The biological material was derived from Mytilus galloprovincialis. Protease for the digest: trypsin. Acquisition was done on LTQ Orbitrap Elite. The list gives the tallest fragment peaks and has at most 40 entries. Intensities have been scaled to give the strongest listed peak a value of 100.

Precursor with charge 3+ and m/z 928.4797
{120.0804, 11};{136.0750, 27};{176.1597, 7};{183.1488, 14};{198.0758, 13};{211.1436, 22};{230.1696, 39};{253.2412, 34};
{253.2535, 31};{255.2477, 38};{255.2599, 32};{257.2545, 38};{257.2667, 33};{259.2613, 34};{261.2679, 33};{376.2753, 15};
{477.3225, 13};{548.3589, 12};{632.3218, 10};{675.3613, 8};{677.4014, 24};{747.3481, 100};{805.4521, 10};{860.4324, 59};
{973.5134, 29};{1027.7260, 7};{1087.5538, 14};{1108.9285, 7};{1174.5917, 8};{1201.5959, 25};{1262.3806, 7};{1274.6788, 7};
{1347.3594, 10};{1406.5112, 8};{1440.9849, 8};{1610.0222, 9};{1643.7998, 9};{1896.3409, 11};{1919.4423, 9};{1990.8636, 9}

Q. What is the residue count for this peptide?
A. It contains 19 residues.

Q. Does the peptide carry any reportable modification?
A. Yes. On the peptide: a TMT 6/10/11-plex tag on the N-terminus and a TMT 6/10/11-plex tag on K19.

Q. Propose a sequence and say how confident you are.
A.
1. [+229.1629]-TWDDILNNYPLFEQQEATK[+229.1629], probability 0.99

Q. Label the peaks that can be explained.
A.
- 747.35: b4+
- 860.43: b5+
- 230.17: whole tag
- 973.51: b6+
- 136.08: immonium Y
- 1201.60: b8+
- 677.40: y4+
- 211.14: internal-PL
- 376.28: y1+
- 183.15: internal-PL-CO
- 1087.55: b7+
- 477.32: y2+
- 548.36: y3+
- 120.08: immonium F
- 632.32: b3+
- 805.45: y5+

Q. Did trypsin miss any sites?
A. None present.

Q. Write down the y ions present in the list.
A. y1, y2, y3, y4 and y5.

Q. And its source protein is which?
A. Glycine--tRNA ligase (MGAL_10B063688, A0A8B6D126), residues 716 to 734.

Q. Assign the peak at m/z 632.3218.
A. The identity of the m/z 632.3218 peak is b3+: the first 3 residues (TWD), charge 1+.